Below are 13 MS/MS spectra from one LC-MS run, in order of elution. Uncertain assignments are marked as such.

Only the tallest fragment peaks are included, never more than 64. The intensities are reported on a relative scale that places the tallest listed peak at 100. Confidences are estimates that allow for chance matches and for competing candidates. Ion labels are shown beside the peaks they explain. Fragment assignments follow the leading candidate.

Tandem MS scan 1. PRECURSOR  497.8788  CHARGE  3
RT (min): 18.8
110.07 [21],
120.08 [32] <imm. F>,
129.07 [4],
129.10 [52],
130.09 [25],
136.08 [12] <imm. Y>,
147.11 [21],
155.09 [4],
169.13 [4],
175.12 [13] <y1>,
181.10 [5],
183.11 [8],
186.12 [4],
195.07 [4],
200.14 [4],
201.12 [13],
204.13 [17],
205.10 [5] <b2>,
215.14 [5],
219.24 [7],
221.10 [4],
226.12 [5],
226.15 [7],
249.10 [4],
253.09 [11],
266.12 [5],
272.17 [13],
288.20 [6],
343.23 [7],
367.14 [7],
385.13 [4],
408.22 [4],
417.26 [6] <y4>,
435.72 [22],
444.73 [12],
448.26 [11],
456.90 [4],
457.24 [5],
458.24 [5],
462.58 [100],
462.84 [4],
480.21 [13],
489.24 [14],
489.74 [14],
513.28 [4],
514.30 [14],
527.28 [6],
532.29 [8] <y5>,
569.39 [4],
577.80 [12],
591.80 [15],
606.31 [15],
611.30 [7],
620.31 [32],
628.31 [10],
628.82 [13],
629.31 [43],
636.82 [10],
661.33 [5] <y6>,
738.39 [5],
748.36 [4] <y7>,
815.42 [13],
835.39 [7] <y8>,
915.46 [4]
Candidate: FGEYC(cam)SSEN(deam)GKGR
How sure: 90%
Other possibilities: none
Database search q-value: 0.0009 | Protein: Uncharacterized protein KIAA0513 (KIAA0513, O60268) | Species: Homo sapiens

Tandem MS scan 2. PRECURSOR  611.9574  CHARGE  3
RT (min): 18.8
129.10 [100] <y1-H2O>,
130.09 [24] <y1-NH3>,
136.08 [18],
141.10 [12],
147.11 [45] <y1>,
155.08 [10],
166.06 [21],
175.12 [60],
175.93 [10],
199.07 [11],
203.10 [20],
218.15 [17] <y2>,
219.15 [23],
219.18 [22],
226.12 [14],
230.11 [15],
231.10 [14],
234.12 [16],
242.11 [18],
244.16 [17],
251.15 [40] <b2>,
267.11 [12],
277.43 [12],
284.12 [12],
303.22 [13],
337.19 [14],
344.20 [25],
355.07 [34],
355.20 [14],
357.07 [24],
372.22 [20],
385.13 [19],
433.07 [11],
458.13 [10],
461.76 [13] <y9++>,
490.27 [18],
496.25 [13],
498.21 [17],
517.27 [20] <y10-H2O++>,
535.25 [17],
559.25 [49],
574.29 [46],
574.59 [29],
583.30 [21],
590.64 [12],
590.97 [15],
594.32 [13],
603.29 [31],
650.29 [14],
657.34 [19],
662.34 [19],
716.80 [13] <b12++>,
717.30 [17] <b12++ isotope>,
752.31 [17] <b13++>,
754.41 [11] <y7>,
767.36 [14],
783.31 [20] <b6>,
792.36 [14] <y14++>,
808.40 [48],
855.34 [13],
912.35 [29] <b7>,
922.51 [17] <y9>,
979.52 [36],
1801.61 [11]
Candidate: IHEGC(cam)E(cam)EPATHNALAK
How sure: 35%
Other possibilities: IHE(cam)GC(cam)EEPATHNALAK (35%); other (30%)
The doubt is over which residue is modified.

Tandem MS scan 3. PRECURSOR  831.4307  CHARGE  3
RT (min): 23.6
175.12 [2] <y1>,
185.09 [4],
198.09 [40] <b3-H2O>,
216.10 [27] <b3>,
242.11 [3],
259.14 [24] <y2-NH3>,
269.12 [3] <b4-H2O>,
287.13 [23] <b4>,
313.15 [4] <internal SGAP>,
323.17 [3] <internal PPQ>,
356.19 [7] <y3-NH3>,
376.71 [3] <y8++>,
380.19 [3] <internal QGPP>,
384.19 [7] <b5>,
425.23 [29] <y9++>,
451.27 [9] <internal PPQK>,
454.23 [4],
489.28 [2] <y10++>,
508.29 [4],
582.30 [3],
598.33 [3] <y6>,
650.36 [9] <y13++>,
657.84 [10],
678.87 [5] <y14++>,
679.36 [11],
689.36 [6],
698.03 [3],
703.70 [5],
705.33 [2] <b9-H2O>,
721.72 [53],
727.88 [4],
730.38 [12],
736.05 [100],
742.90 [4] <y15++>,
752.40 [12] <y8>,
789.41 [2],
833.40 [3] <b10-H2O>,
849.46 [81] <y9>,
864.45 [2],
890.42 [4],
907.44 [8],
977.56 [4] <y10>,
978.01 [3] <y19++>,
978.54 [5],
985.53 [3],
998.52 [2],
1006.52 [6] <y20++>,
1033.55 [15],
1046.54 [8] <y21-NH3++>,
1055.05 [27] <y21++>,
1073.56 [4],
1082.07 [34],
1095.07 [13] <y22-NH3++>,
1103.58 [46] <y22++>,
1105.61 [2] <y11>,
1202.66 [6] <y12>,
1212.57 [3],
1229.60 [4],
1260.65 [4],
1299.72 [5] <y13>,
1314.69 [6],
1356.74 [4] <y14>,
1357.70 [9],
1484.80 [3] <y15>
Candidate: ASGAPPGGQQR(cit)QGPPQKPPGPAGPTR
How sure: 95%
Other possibilities: none
Protein: Synapsin-1 (SYN1, P17600) | Species: Homo sapiens

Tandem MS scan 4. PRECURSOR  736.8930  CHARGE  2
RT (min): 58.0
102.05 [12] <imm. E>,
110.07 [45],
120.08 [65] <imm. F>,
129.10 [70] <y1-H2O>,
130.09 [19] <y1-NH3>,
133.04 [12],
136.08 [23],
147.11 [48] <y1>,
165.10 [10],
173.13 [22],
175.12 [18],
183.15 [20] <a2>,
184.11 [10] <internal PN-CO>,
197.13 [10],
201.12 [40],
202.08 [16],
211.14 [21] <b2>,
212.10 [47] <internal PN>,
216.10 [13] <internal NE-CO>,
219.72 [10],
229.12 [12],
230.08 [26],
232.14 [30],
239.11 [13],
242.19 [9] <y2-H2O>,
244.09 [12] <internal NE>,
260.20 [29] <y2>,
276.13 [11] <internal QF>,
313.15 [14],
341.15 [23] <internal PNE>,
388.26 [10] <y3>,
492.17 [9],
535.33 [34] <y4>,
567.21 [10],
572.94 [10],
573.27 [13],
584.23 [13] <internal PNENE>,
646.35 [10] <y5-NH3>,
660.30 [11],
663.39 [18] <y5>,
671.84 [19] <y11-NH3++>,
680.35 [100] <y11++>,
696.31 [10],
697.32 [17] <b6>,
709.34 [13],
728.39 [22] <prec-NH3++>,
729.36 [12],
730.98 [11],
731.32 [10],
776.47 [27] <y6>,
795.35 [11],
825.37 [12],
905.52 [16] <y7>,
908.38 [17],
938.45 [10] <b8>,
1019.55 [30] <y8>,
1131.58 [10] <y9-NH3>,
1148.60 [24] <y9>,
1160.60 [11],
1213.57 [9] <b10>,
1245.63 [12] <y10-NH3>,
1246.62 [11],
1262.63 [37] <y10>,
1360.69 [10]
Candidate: IPNENELQFQIK
How sure: 99%
Other possibilities: none
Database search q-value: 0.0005 | Protein: AP-2 complex subunit beta (AP2B1, P63010) | Species: Homo sapiens

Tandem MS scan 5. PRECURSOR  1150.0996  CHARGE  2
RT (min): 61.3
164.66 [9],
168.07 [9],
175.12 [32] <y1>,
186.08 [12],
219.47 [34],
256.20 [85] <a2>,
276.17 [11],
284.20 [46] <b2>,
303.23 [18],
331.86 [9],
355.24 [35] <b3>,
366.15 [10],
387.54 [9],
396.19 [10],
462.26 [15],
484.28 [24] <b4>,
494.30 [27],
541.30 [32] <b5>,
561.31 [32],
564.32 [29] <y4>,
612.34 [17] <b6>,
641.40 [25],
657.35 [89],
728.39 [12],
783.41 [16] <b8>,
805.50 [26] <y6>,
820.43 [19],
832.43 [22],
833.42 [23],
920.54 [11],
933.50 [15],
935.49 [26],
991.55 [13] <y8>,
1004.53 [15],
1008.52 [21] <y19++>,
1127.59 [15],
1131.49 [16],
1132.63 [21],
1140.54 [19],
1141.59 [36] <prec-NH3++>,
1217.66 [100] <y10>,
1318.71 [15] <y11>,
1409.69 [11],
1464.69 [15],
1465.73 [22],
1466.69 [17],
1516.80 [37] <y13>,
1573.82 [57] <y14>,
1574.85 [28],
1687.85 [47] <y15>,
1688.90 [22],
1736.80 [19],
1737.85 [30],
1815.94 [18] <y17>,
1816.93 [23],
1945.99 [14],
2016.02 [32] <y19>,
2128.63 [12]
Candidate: (cam)-IIAEGANGPTTPEADKIFLER
How sure: 70%
Other possibilities: other (30%)

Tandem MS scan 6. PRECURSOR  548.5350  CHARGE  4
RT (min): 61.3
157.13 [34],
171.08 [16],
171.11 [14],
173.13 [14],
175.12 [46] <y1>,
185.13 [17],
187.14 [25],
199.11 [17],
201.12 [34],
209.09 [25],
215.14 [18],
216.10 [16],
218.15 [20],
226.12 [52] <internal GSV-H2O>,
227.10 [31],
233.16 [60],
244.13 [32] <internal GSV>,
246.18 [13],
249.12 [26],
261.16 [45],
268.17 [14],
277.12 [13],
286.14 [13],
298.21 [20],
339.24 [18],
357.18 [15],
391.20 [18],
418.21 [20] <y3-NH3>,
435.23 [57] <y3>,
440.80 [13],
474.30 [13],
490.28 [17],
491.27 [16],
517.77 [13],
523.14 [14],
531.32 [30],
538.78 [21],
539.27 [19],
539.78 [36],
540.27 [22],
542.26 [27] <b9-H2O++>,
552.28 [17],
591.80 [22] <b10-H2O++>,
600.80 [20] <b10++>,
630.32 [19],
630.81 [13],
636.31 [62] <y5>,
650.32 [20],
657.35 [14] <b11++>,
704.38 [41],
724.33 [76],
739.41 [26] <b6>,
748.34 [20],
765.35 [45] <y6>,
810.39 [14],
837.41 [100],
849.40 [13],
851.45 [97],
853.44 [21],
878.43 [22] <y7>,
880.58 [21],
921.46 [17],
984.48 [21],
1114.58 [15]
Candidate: RKDPELW(diox)GSVLLESNPYR
How sure: 35%
Other possibilities: other (65%)

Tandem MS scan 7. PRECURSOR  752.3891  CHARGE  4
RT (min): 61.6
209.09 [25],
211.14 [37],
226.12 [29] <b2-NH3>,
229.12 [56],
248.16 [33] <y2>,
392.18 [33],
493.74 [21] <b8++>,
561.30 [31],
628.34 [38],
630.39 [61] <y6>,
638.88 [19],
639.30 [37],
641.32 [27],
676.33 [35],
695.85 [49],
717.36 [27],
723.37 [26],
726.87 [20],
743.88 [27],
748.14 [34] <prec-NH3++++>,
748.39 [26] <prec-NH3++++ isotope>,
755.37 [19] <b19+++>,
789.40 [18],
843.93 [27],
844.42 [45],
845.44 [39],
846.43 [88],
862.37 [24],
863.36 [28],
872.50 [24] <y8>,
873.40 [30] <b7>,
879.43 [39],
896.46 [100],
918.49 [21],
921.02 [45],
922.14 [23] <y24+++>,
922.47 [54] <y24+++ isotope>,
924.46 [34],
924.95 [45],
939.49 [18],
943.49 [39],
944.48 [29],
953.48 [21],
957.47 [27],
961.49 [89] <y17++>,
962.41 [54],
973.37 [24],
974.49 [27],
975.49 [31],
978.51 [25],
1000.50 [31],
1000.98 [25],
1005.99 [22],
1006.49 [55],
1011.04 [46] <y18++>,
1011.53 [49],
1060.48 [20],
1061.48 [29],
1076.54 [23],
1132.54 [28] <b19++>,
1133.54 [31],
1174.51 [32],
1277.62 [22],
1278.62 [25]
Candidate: NKDEEEKLVSN(deam)NILHNQQELPTALTK
How sure: 30%
Other possibilities: NKDEEEKLVSNN(deam)ILHNQQELPTALTK (25%); NKDEEEKLVSNNILHN(deam)QQELPTALTK (20%); NKDEEEKLVSNNILHNQQ(deam)ELPTALTK (5%); other (20%)
The doubt is over which residue is modified.

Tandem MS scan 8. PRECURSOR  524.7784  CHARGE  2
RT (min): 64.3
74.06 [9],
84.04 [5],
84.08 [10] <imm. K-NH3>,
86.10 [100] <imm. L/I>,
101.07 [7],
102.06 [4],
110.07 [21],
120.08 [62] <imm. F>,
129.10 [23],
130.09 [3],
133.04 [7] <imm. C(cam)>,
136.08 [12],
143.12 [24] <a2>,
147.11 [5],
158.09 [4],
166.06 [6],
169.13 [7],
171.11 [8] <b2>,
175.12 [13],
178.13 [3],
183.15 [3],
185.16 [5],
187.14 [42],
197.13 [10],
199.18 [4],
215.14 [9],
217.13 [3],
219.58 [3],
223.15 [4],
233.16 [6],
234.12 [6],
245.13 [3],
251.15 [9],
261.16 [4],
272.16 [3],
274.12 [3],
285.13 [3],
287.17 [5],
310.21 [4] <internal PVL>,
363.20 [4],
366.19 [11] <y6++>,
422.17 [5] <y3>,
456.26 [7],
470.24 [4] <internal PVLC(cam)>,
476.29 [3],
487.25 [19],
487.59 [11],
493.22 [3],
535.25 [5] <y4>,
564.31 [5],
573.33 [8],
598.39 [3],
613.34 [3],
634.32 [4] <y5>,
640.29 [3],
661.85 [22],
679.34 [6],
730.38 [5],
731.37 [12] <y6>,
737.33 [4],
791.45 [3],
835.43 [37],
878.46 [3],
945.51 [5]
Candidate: GIFPVLC(cam)KD
How sure: 70%
Other possibilities: other (30%)

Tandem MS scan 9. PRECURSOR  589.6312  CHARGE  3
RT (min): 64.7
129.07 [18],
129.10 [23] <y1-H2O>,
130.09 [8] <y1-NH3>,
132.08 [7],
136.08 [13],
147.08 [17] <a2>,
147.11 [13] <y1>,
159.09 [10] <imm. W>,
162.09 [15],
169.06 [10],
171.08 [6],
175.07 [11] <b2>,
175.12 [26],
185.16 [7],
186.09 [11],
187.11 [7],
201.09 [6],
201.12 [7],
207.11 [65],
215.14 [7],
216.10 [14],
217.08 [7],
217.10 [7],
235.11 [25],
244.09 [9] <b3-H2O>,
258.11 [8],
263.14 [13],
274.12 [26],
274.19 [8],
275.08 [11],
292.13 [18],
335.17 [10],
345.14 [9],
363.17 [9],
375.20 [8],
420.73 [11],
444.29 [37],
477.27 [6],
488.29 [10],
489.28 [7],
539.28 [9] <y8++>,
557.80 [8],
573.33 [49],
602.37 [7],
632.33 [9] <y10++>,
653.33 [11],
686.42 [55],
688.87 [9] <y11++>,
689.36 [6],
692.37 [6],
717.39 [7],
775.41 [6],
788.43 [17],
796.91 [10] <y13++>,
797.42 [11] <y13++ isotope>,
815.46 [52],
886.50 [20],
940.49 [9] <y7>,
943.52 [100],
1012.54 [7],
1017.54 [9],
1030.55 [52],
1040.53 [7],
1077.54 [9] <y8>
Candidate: SSSEISVHWEHVLEK
How sure: 75%
Other possibilities: other (25%)

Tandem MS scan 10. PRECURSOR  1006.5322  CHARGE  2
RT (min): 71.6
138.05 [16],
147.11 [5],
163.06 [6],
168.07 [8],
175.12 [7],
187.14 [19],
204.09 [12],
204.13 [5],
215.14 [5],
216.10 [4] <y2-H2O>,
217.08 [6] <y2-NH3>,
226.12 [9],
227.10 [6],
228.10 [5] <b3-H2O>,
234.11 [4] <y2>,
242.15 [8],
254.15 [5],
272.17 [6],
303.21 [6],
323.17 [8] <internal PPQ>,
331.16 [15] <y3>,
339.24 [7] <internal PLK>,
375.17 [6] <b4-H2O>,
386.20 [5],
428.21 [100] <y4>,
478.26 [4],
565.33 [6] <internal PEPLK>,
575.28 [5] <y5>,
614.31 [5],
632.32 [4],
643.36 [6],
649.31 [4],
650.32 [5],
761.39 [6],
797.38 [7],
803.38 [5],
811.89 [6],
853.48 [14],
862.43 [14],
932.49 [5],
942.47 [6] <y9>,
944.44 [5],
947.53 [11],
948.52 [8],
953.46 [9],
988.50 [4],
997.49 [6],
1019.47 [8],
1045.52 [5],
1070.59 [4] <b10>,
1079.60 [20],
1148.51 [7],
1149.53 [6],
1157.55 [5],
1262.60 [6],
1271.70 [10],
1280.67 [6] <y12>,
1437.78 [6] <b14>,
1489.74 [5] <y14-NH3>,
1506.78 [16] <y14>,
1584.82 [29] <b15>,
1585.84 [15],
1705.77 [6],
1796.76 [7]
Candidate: GSTFLPEPLKPQAAFPPQS
How sure: 90%
Other possibilities: none
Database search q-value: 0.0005 | Protein: Synaptojanin-1 (SYNJ1, O43426) | Species: Homo sapiens

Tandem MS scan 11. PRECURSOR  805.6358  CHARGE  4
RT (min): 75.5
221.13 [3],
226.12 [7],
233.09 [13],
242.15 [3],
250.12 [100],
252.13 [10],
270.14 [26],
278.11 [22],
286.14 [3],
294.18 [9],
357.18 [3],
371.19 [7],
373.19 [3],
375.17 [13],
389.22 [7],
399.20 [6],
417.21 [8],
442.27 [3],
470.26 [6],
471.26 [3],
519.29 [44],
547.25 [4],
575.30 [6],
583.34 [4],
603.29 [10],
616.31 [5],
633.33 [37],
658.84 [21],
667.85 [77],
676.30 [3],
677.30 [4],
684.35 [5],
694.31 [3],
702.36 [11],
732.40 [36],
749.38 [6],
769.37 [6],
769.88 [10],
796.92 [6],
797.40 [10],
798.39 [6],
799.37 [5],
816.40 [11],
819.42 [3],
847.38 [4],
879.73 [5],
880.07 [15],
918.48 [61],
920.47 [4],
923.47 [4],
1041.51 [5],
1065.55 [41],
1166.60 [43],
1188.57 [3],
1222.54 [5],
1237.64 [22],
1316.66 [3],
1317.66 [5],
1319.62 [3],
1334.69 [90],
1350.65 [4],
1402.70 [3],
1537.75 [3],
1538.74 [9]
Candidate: not identified

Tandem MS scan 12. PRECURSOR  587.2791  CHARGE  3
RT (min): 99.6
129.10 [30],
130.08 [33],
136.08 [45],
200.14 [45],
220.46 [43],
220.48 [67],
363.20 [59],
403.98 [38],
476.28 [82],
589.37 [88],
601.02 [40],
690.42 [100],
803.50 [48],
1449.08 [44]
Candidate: none found

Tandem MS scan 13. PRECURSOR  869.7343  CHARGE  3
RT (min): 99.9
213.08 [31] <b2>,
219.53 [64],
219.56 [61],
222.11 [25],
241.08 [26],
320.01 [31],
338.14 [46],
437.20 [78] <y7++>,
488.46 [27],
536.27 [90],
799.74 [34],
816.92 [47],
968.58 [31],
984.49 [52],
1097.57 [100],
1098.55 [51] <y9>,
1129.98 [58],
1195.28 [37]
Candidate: DPAGC(cam)LNEGMAPPTPPKNPEEEQK at M+1
How sure: 35%
Other possibilities: other (65%)

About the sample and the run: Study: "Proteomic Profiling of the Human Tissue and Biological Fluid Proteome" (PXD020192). Organism: Homo sapiens. Conditions of this sample: material: frontal cortex; clinical group: normal. The peptides result from digestion with trypsin. Tandem mass spectra were obtained on Q Exactive HF by means of HCD fragmentation.